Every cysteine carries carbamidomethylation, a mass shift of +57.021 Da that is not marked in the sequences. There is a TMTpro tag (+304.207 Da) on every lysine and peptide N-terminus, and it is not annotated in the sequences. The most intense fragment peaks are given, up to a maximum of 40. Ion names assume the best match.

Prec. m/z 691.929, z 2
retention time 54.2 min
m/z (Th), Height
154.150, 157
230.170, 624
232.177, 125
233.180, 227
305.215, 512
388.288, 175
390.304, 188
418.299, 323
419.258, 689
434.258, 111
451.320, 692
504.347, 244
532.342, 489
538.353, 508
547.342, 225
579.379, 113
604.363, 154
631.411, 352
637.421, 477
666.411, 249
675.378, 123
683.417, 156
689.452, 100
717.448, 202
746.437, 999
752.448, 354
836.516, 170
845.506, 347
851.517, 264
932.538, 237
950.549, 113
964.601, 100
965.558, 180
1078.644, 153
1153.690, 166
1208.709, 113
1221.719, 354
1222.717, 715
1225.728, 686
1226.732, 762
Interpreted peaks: 746.437 b4, 451.320 y1, 419.258 b1, 305.215 intact tag, 538.353 y2, 532.342 b2, 637.421 y3, 752.448 y4, 631.411 b3, 845.506 b5, 851.517 y5, 504.347 a2, 932.538 b6, 683.417 parent-NH3 2+, 964.601 y6
Candidate peptides:
- NIVDVSK [99%]
Modified residues: only the fixed ones; Theoretical neutral mass: 1381.8426 Da; Matched intensity: 50%; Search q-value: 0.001; Source protein: Magnesium-dependent phosphatase 1 (MDP1, Q86V88); Residues: 127-133; Organism: Homo sapiens; Order taken from the database: none

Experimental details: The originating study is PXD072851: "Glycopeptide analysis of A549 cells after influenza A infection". Sample conditions: organism: Homo sapiens; influenza A virus; strain: A549; material: cells; fraction: F13. Digested with trypsin. The technique used to fragment the peptides was HCD.